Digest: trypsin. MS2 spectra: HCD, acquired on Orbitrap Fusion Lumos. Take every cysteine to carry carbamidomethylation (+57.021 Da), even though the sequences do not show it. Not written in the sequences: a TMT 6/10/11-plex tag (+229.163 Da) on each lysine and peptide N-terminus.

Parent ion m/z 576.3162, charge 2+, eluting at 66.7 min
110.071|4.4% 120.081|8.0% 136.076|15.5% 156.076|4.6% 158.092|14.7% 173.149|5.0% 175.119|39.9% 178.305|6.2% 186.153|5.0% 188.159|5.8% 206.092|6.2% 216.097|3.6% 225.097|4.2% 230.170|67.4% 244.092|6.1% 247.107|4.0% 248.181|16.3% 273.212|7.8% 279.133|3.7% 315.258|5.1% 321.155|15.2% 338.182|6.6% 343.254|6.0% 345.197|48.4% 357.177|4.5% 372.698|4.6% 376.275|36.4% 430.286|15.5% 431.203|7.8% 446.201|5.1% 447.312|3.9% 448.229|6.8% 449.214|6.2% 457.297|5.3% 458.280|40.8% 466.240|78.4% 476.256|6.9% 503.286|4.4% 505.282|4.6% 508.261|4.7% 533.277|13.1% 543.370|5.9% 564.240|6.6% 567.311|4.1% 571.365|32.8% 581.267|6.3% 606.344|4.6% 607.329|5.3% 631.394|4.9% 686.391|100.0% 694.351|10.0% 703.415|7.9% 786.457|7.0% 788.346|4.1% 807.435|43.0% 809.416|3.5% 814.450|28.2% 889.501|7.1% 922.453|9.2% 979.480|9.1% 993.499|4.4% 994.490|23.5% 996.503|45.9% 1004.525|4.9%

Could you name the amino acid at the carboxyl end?
Arginine, R.

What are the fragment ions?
{"175.119": "y1+", "338.182": "y2+", "466.240": "y3+", "581.267": "y4+", "694.351": "y5+", "807.435": "y6+", "345.197": "b1+", "458.280": "b2+", "571.365": "b3+", "686.391": "b4+", "814.450": "b5+", "158.092": "y1-NH3+", "321.155": "y2-NH3+", "448.229": "y3-H2O+", "449.214": "y3-NH3+", "564.240": "y4-NH3+", "430.286": "a2+", "543.370": "a3+", "786.457": "a5+", "567.311": "prec-H2O++", "216.097": "DQ-CO internal", "244.092": "DQ internal", "357.177": "LDQ internal", "136.076": "Y immonium", "230.170": "intact tag"}

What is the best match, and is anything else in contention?
DILDQYR (very high)

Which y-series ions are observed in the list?
y1, y2, y3, y4, y5 and y6.

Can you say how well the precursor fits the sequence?
The m/z calculates to 576.3165, so the error is -0.6 ppm.

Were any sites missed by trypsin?
None present.